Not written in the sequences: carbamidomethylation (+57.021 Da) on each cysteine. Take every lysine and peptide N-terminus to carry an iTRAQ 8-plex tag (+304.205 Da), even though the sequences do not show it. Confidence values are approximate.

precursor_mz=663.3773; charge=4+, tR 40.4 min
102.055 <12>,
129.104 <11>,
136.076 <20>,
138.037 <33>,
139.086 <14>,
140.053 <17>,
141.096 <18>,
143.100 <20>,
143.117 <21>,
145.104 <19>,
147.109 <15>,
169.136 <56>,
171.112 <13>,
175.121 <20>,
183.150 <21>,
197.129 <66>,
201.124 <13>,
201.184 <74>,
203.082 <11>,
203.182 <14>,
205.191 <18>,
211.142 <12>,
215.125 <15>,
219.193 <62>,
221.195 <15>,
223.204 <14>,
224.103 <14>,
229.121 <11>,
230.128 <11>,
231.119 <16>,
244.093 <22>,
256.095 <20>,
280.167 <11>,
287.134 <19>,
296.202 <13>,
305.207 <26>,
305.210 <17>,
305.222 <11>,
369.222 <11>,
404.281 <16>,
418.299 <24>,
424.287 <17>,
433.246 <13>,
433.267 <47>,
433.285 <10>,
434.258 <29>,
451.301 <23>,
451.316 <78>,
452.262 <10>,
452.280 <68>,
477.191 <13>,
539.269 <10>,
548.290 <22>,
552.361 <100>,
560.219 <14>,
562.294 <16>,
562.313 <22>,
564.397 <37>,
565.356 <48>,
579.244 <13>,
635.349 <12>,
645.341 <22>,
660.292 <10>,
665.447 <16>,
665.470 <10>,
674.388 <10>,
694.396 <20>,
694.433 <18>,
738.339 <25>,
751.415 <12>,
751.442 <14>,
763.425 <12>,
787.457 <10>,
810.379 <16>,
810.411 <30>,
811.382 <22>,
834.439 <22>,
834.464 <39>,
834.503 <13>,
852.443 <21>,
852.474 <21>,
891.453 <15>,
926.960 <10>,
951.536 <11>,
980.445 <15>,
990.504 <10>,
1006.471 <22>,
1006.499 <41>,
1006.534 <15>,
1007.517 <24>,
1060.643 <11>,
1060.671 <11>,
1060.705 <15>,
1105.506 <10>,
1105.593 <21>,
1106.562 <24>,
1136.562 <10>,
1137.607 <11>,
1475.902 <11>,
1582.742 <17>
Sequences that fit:
* FIEGTVADSAPVVPISAQLK (0.99)
Elemental formula: C107[13C]14H200N28[15N]2O35; Cleavages seen: 10 of 19; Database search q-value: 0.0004; Protein: protein-synthesizing GTPase (Ahy_A05g025646, A0A445D960); Species: Arachis hypogaea; Neutral mass: 2649.480 Da; Residues the ladder does not order: A7-D8, S9-V13, P14-Q18
Fragment matches: y(1)+ +K 451.32, y(2)+ +L 564.40, y(7)+ 1060.67, b(1)+ +F 452.28, b(2)+ +I 565.36, b(3)+ +E 694.40, b(4)+ +G 751.44, b(5)+ +T 852.47, b(6)+ +V 951.54, b(8)+ +AD 1137.61, b(5)-H2O+ 834.46, a(1)+ 424.29, imm E 102.06, cleaved tag 305.21

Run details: Species of origin: Arachis hypogaea. Recorded for this sample: run type: fraction series; material: shell; extract: high-pH reversed-phase peptide fraction; itraq channels: mixed treatment conditions. The protease used was trypsin. Spectra were acquired on TripleTOF 5600.